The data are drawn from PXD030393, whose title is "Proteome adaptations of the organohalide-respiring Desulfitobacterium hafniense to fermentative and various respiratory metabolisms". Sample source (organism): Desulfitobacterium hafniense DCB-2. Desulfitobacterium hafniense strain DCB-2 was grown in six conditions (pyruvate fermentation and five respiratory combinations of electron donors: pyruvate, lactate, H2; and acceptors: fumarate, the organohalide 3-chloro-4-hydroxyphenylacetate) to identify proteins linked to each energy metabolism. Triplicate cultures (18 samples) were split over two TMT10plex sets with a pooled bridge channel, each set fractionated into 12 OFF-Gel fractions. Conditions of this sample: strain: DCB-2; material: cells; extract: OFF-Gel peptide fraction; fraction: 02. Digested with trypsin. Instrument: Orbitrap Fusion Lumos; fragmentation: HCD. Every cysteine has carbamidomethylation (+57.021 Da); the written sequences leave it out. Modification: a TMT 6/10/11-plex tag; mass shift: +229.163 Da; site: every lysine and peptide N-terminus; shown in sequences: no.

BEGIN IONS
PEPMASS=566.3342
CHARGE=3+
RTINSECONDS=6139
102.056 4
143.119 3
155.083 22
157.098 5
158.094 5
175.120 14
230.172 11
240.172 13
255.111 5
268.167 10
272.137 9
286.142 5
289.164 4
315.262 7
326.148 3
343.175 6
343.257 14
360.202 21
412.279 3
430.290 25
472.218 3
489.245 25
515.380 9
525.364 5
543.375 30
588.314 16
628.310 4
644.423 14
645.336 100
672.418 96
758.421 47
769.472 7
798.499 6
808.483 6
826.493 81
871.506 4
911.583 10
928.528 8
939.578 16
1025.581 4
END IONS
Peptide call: ISLEPGILGVEANR
Est. probability: 0.99
Close rivals: none found
Mods: only the fixed ones
Cleavages seen: 13 of 13
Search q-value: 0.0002
Protein: D-lactate dehydrogenase (cytochrome) (Dhaf_3228, B8G1J4)
Species: Desulfitobacterium hafniense
Precursor neutral mass: 1695.981 Da
Identified fragments:
175.120	y1
289.164	y2
360.202	y3
489.245	y4
588.314	y5
645.336	y6
758.421	y7
871.506	y8
928.528	y9
1025.581	y10
343.257	b1
430.290	b2
543.375	b3
672.418	b4
769.472	b5
826.493	b6
939.578	b7
158.094	y1-NH3
272.137	y2-NH3
343.175	y3-NH3
472.218	y4-NH3
628.310	y6-NH3
412.279	b2-H2O
525.364	b3-H2O
808.483	b6-H2O
315.262	a1
515.380	a3
644.423	a4
798.499	a6
911.583	a7
155.083	internal PG
157.098	internal GV
268.167	internal PGI
286.142	internal GVE
102.056	immonium E
230.172	whole tag